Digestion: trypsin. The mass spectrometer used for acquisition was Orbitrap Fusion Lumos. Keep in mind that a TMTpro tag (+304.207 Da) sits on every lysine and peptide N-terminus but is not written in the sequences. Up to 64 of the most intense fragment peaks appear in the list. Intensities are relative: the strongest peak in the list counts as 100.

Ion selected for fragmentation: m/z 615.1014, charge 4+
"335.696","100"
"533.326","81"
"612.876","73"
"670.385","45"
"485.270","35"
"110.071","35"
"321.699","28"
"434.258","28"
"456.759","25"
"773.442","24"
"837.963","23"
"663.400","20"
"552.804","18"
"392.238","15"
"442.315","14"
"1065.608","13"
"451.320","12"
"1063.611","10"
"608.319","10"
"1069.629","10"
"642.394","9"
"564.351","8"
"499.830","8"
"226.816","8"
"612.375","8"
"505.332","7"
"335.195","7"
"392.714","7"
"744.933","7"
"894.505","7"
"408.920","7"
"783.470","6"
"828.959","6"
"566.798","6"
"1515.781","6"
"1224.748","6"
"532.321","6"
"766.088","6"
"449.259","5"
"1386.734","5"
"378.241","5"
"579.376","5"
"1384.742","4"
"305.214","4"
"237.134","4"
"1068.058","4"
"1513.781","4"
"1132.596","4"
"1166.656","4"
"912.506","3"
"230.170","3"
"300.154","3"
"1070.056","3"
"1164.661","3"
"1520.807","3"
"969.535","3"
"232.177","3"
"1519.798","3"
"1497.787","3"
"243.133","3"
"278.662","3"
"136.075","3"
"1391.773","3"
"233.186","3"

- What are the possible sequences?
  - EVHIEGYTPEDKK | confident, 99%

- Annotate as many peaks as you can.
  y1 = 451.320 | y2(2+) = 442.315 | y3(2+) = 499.830 | y4(2+) = 564.351 | y5 = 1224.748 | y5(2+) = 612.876 | y5(3+) = 408.920 | y6(2+) = 663.400 | y7(2+) = 744.933 | y8(2+) = 773.442 | y9(2+) = 837.963 | y10(2+) = 894.505 | b1 = 434.258 | b2 = 533.326 | b3 = 670.385 | b3(2+) = 335.696 | b4 = 783.470 | b4(2+) = 392.238 | b5 = 912.506 | b5(2+) = 456.759 | b6 = 969.535 | b6(2+) = 485.270 | b7 = 1132.596 | b7(2+) = 566.798 | y9-18(2+) = 828.959 | b8-18(2+) = 608.319 | a2 = 505.332 | a3 = 642.394 | int. VH = 237.134 | int. IE = 243.133 | int. IEG = 300.154 | Imm-H = 110.071 | Imm-Y = 136.075 | whole tag = 305.214

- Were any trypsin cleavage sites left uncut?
  missed=1; after K12.